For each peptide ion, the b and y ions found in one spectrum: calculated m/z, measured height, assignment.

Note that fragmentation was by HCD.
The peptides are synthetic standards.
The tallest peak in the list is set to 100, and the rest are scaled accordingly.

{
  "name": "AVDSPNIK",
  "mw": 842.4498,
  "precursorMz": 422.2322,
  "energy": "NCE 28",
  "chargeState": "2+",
  "peak_mz": [772.420,673.352,558.325,471.293,386.714,286.140,260.197,171.113,147.113],
  "relInt": [3,100,21,16,2,3,2,26,2],
  "annotation": ["y7","y6","y5","y4","y7++","b3","y2","b2","y1"]
}

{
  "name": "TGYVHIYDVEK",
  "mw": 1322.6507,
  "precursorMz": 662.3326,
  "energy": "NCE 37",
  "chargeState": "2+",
  "peak_mz": [1177.552,1165.589,1048.510,1002.525,949.441,903.457,834.414,766.398,671.351,653.314,611.809,583.298,558.267,501.766,490.251,475.224,452.232,421.208,375.224,322.140,276.155,159.076,147.113],
  "relInt": [5,3,13,17,55,66,12,62,56,90,7,5,82,13,28,7,65,10,48,100,52,23,89],
  "annotation": ["b10","y9","b9","y8","b8","y7","b7","y6","b6","y5","y10++","y9++","b5","y8++","y4","b8++","y7++","b4","y3","b3","y2","b2","y1"]
}

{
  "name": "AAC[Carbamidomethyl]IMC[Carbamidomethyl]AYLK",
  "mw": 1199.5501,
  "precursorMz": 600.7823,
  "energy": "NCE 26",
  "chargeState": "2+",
  "peak_mz": [1058.483,898.453,785.368,654.328,565.264,529.745,494.297,423.260,416.196,303.112,260.197,147.113,143.081],
  "relInt": [33,60,100,23,4,63,4,7,7,49,5,14,14],
  "annotation": ["y8","y7","y6","y5","y9++","y8++","y4","y3","b4","b3","y2","y1","b2"]
}

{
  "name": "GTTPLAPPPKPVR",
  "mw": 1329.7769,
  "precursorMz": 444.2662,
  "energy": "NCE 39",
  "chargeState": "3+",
  "peak_mz": [974.615,861.531,790.493,693.441,596.388,499.335,431.269,395.750,371.240,347.224,298.698,274.187,186.124,175.119,159.076],
  "relInt": [8,27,77,85,100,14,11,73,69,86,22,3,2,33,10],
  "annotation": ["y9","y8","y7","y6","y5","y4","y8++","y7++","y3","y6++","y5++","y2","y3++","y1","b2"]
}

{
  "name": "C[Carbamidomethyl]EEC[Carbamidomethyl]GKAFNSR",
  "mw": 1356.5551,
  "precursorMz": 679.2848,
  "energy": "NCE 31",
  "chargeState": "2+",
  "peak_mz": [1068.489,939.447,835.307,779.416,722.394,599.269,594.299,579.154,534.748,523.262,470.227,419.123,376.194,361.701,290.081,262.151,175.119],
  "relInt": [85,87,7,75,21,25,100,7,57,43,21,53,22,5,77,15,7],
  "annotation": ["y9","y8","b7","y7","y6","y10++","y5","b4","y9++","y4","y8++","b3","y3","y6++","b2","y2","y1"]
}

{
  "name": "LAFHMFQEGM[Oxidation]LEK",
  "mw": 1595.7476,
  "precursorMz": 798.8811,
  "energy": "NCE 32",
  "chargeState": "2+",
  "peak_mz": [1265.565,1208.523,1128.506,1061.487,1004.466,997.466,875.423,850.398,747.365,742.339,722.339,706.820,633.286,600.296,593.296,536.275,531.247,502.737,469.256,438.215,389.239,332.197,276.155,185.128,147.113],
  "relInt": [21,27,83,40,22,82,26,23,40,12,29,29,92,78,43,5,30,5,100,6,40,9,49,49,81],
  "annotation": ["y10","b10","y9","b9","b8","y8","b7","y7","b6","y12++","y6","y11++","y10++","b5","y5","y4","b9++","b8++","b4","b7++","y3","b3","y2","b2","y1"]
}

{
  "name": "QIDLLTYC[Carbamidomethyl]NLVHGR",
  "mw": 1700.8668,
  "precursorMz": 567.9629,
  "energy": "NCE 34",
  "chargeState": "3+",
  "peak_mz": [1232.620,1121.530,1119.536,1018.489,855.425,730.869,695.395,616.814,583.345,581.352,560.272,509.748,470.261,468.268,428.216,369.199,357.177,242.150,234.638,232.140,185.103,175.119],
  "relInt": [7,11,43,50,100,3,67,13,4,35,26,27,6,83,27,98,8,8,5,50,13,29],
  "annotation": ["y10","b9","y9","y8","y7","y12++","y6","y10++","b5","y5","y9++","y8++","b4","y4","y7++","y3","b3","b2","y4++","y2","y3++","y1"]
}

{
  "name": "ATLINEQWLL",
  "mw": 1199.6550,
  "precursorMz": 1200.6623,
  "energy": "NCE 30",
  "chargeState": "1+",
  "peak_mz": [956.484,770.404,642.346,513.303,399.260,286.176],
  "relInt": [100,49,100,29,59,63],
  "annotation": ["b8","b7","b6","b5","b4","b3"]
}

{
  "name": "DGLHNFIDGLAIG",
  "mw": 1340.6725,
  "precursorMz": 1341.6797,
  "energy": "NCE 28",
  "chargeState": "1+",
  "peak_mz": [1266.648,1226.653,1169.631,1153.564,1082.526,1056.547,969.442,912.421,797.394,684.310,537.242,423.199],
  "relInt": [63,6,2,100,87,11,38,74,71,74,49,32],
  "annotation": ["b12","y12","y11","b11","b10","y10","b9","b8","b7","b6","b5","b4"]
}

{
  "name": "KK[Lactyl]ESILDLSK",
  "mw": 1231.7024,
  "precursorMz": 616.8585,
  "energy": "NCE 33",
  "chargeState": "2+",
  "peak_mz": [1104.615,1086.604,999.572,904.499,886.488,775.456,771.461,688.424,658.377,575.340,552.811,545.293,543.806,500.290,462.256,458.261,443.748,386.234,347.229,329.692,329.218,234.145,147.113],
  "relInt": [73,19,23,77,100,35,18,8,29,22,4,6,4,1,27,12,6,3,58,1,35,84,42],
  "annotation": ["y9","b9","b8","y8","b7","y7","b6","y6","b5","y5","y9++","b4","b9++","b8++","y4","b3","b7++","b6++","y3","b5++","b2","y2","y1"]
}

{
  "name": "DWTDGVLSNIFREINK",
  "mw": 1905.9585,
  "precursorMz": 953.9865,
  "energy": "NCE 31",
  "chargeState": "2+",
  "peak_mz": [1760.860,1646.817,1605.859,1533.733,1504.812,1404.691,1389.785,1332.763,1233.695,1120.611,1101.521,1033.579,919.536,896.473,806.452,803.433,787.362,767.370,752.910,695.396,674.278,659.383,617.351,575.210,518.188,503.282,403.161,374.240,302.114,261.156,147.113],
  "relInt": [4,19,12,8,24,10,24,9,96,79,8,28,11,68,27,56,11,9,19,100,31,14,11,26,3,8,14,8,48,51,12],
  "annotation": ["b15","b14","y14","b13","y13","b12","y12","y11","y10","y9","b10","y8","y7","y15++","y6","y14++","b7","b13++","y13++","y12++","b6","y5","y10++","b5","b4","y4","b3","y3","b2","y2","y1"]
}

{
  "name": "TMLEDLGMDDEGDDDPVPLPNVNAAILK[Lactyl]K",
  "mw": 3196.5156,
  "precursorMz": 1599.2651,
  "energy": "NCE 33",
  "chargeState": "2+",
  "peak_mz": [1545.936,1349.815,1139.678,829.514,715.471,644.434,590.249,573.397,475.222,460.313,347.229,346.180,233.095],
  "relInt": [16,100,82,25,25,18,17,25,8,33,41,9,18],
  "annotation": ["y14","y12","y10","y7","y6","y5","b5","y4","b4","y3","y2","b3","b2"]
}